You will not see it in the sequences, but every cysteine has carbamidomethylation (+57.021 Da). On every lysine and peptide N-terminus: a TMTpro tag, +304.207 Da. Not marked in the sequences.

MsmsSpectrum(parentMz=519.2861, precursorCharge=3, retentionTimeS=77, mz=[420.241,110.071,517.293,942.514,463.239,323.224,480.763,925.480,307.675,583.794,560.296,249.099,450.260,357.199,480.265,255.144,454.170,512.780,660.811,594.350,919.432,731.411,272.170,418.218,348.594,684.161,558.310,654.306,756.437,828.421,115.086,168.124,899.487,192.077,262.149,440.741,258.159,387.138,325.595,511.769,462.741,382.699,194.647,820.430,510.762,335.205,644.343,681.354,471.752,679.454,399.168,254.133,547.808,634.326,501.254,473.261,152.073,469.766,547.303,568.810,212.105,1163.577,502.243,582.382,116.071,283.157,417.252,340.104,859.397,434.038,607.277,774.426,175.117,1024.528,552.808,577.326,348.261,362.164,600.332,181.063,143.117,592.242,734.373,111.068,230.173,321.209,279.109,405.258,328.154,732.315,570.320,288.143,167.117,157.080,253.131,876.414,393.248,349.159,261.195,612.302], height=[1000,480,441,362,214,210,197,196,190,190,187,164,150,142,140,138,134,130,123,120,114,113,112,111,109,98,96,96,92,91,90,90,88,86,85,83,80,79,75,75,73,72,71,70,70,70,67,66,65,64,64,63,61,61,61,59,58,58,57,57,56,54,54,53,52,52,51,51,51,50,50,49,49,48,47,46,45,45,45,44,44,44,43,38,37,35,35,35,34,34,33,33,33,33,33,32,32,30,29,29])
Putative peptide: unassigned
Precursor neutral mass: 1554.836 Da

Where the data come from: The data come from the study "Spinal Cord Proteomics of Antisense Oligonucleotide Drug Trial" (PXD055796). Taxonomy: Homo sapiens. Conditions of this sample: run type: fraction series; material: spinal cord tissue; extract: high-pH reversed-phase peptide fraction; fraction: 43. Peptides were produced with trypsin as the protease. Instrument = Orbitrap Astral; fragmentation = HCD.